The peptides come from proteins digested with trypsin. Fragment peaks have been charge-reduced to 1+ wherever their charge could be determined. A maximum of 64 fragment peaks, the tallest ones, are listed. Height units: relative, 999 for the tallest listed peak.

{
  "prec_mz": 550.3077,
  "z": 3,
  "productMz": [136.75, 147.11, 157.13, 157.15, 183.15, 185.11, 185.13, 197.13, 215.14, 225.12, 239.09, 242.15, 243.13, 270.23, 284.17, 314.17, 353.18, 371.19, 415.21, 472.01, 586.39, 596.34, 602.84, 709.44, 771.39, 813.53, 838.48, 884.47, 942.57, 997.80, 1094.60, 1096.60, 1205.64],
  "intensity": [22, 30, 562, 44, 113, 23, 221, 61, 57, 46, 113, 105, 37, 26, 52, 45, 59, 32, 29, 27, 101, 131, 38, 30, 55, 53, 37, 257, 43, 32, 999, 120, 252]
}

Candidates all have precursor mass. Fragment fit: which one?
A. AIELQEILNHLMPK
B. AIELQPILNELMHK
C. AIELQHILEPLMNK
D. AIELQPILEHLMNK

B, that is, AIELQPILNELMHK.

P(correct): 0.99
Fragment assignments: 147.11: y1; 284.17: y2; 415.21: y3; 771.39: y6; 884.47: y7; 1094.60: y9; 185.13: b2; 314.17: b3; 1205.64: y10-NH3; 602.84: y10-H2O++; 157.13: a2; 215.14: int. IE-CO; 225.12: int. IE-H2O; 242.15: int. LQ; 243.13: int. IE; 353.18: int. ELQ-H2O; 371.19: int. ELQ